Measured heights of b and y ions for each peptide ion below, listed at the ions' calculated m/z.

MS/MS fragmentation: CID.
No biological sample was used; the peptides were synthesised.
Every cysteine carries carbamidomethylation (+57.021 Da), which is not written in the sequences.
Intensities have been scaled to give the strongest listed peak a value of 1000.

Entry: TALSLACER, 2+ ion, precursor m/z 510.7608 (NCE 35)
173.092 [180] = b2
175.119 [40] = y1
286.176 [210] = b3
304.162 [60] = y2
368.176 [20] = y6²⁺
373.208 [180] = b4
424.718 [750] = y7²⁺
460.237 [30] = y8²⁺
464.192 [370] = y3
486.292 [340] = b5
535.229 [1000] = y4
557.329 [160] = b6
648.313 [410] = y5
717.360 [50] = b7
735.345 [900] = y6
846.403 [70] = b8
848.429 [570] = y7

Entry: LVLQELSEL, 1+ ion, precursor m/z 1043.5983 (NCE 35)
454.302 [30] = b4
583.345 [160] = b5
590.303 [30] = y5
696.429 [340] = b6
718.362 [70] = y6
783.461 [200] = b7
831.446 [170] = y7
912.504 [1000] = b8
930.514 [40] = y8

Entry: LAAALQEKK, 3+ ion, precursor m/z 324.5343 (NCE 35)
147.113 [20] = y1
185.128 [140] = b2
256.166 [10] = b3
266.658 [20] = y4²⁺
275.208 [40] = y2
358.719 [50] = y6²⁺
394.237 [1000] = y7²⁺
404.250 [10] = y3
429.756 [810] = y8²⁺
532.309 [10] = y4

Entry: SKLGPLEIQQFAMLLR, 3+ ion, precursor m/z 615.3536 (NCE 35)
175.119 [30] = y1
216.134 [110] = b2
242.150 [50] = b5²⁺
266.667 [10] = y4²⁺
288.203 [150] = y2
302.186 [10] = y5²⁺
329.218 [40] = b3
363.213 [20] = b7²⁺
375.720 [50] = y6²⁺
386.240 [90] = b4
401.287 [260] = y3
419.755 [30] = b8²⁺
439.749 [100] = y7²⁺
483.293 [40] = b5
483.785 [200] = b9²⁺
503.779 [80] = y8²⁺
532.328 [590] = y4
547.814 [220] = b10²⁺
560.321 [170] = y9²⁺
596.377 [190] = b6
603.365 [1000] = y5
621.348 [40] = b11²⁺
624.842 [40] = y10²⁺
656.867 [200] = b12²⁺
681.384 [10] = y11²⁺
722.387 [120] = b13²⁺
725.419 [340] = b7
729.911 [150] = y12²⁺
750.433 [650] = y6
758.421 [120] = y13²⁺
778.929 [80] = b14²⁺
814.963 [310] = y14²⁺
835.471 [90] = b15²⁺
838.503 [220] = b8
878.492 [440] = y7
966.562 [140] = b9
1006.550 [80] = y8
1094.620 [50] = b10
1119.634 [10] = y9

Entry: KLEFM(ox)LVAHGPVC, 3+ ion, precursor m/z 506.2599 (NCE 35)
179.048 [277] = y1
333.170 [43] = b5²⁺
389.712 [21] = b6²⁺
439.246 [128] = b7²⁺
543.294 [21] = b9²⁺
620.331 [21] = b11²⁺
640.287 [170] = y6
665.333 [43] = b5
669.866 [1000] = b12²⁺
739.356 [43] = y7
778.417 [64] = b6